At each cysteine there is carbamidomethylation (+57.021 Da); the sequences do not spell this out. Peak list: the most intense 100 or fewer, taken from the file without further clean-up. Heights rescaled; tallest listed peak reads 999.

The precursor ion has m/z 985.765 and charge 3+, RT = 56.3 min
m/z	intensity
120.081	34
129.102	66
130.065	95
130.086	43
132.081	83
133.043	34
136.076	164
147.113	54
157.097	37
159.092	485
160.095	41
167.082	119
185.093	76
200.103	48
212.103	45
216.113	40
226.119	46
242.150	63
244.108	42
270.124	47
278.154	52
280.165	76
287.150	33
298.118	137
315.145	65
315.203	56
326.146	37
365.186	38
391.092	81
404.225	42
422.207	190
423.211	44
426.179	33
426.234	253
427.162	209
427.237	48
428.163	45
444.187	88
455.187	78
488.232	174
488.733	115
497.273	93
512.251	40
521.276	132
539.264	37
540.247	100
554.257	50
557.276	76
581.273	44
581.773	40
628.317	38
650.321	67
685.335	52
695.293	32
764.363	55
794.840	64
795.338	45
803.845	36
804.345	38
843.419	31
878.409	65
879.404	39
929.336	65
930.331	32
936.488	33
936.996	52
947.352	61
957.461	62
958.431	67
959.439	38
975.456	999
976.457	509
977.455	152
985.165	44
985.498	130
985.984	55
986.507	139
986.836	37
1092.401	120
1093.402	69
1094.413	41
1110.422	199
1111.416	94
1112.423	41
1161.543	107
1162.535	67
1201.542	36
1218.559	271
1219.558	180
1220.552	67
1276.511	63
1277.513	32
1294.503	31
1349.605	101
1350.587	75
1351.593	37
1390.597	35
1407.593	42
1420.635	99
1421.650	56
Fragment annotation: y(1)-H2O+ at 129.102 | y(1)-NH3+ at 130.086 | imm C(cam) at 133.043 | imm Y at 136.076 | y(1)+ at 147.113 | VG internal at 157.097 | imm W at 159.092 | imm W M+1 at 160.095 | PS-H2O internal at 167.082 | PS internal at 185.093 | QA internal at 200.103 | PN internal at 212.103 | GW-CO internal at 216.113 | LQ internal at 242.150 | GW internal at 244.108 | y(2)+ at 278.154 | a(2)+ at 287.150 | b(2)-NH3+ at 298.118 | b(2)+ at 315.145 | PNN internal at 326.146 | y(3)+ at 365.186 | CDD internal at 391.092 | y(4)+ at 422.207 | y(4)+ M+1 at 423.211 | b(3)-H2O+ at 426.179 | PSLQ internal at 426.234 | b(3)-NH3+ at 427.162 | PSLQ internal M+1 at 427.237 | b(3)-NH3+ M+1 at 428.163 | b(3)+ at 444.187 | PNNE internal at 455.187 | y(9)++ at 488.232 | y(9)++ M+1 at 488.733 | PSLQA internal at 497.273 | y(5)+ at 521.276 | b(4)-H2O+ at 539.264 | b(4)-NH3+ at 540.247 | PNNEV internal at 554.257 | b(4)+ at 557.276 | y(10)++ at 581.273 | y(10)++ M+1 at 581.773 | PSLQAM internal at 628.317 | y(6)+ at 650.321 | y(7)+ at 764.363 | y(8)+ at 878.409 | b(7)-H2O+ at 929.336 | b(7)+ at 947.352 | y(9)-NH3+ at 958.431 | y(9)-NH3+ M+1 at 959.439 | y(9)+ at 975.456 | y(9)+ M+1 at 976.457 | y(9)+ M+2 at 977.455 | b(8)-H2O+ at 1092.401 | b(8)-H2O+ M+1 at 1093.402 | b(8)-H2O+ M+2 at 1094.413 | b(8)+ at 1110.422 | b(8)+ M+1 at 1111.416 | b(8)+ M+2 at 1112.423 | y(10)+ at 1161.543 | y(11)-NH3+ at 1201.542 | y(11)+ at 1218.559 | y(11)+ M+1 at 1219.558 | y(11)+ M+2 at 1220.552 | b(10)-H2O+ at 1276.511 | b(10)-H2O+ M+1 at 1277.513 | b(10)+ at 1294.503 | y(12)+ at 1349.605 | b(11)+ at 1407.593 | y(13)+ at 1420.635 | y(13)+ M+1 at 1421.650
Likeliest peptide: QWEICDDYPSLQAMGWPNNEVGSMK
Confidence in the match: almost certain, 99%
Modifications: only the fixed ones; Elemental formula: C128H187N33O42S3; Matched intensity: 82%; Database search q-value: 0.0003; Protein: Beta-crystallin A3 (CRYBA1, P11843); Organism: Bos taurus; Order taken from the database: Q1-W2, C5-D7, P9-S10

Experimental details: Taxonomy: Bos taurus. Conditions of this sample: material: lens cortex (laser capture microdissected). Protein cleavage by trypsin. Precursors were fragmented using HCD; instrument: Q Exactive Plus.